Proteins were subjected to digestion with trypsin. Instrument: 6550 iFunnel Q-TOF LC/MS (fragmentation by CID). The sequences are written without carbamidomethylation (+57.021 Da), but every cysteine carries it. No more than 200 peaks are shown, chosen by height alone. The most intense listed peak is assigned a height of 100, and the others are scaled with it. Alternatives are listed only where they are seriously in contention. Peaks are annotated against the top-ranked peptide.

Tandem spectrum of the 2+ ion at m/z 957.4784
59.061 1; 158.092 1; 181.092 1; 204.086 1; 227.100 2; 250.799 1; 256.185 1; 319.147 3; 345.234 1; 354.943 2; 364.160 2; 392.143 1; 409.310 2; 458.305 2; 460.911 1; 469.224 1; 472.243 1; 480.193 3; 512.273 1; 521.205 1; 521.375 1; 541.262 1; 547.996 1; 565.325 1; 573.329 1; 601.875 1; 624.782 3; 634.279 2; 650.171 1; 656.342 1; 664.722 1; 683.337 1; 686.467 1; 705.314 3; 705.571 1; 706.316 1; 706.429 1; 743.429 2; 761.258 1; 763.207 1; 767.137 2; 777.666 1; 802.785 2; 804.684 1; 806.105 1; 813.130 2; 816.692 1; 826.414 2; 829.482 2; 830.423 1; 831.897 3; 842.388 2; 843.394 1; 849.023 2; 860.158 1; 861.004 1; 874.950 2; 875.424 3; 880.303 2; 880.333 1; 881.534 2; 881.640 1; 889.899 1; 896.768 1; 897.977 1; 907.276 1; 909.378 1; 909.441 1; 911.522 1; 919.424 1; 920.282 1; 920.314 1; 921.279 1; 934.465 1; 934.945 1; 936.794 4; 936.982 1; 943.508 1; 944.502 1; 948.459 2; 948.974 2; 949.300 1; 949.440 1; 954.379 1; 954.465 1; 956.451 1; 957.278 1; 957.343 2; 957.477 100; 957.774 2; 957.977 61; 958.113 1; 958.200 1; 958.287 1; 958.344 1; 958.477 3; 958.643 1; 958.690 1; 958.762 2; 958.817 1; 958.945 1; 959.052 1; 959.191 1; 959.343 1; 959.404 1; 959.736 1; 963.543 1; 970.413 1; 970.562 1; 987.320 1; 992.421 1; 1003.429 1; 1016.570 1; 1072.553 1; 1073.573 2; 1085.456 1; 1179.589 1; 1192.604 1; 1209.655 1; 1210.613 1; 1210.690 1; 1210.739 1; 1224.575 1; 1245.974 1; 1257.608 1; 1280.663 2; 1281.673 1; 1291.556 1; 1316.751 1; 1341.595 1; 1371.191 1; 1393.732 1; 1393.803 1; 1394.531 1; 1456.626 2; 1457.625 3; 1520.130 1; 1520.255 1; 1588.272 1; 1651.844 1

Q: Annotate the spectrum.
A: b6 = 705.314 | b14 isotope = 1457.625 | y16++ = 826.414 | b7 = 842.388 | b14 = 1456.626 | y7 = 743.429 | a3 = 364.160 | y13 = 1280.663 | y4 = 458.305 | p-H2O++ = 948.459 | b5 = 634.279 | p-NH3++ = 948.974 | y17++ = 874.950 | y9 = 944.502 | b4 = 521.205 | b6 isotope = 706.316 | y14 = 1393.732 | y1-NH3 = 158.092 | y11 = 1072.553 | y13 isotope = 1281.673 | b13 = 1341.595 | internal PEEL = 469.224 | b9 = 970.413 | y5 = 573.329 | y12-NH3 = 1192.604 | b7 isotope = 843.394 | y16 = 1651.844

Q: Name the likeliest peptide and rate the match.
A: (+27.99)-HPEELAHGANSGLDIAVR, high, 85%; alternatively anything else, very low, 15%

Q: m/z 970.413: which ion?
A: It is b9 at m/z 970.413: the first 9 residues (HPEELAHGA), charge 1+.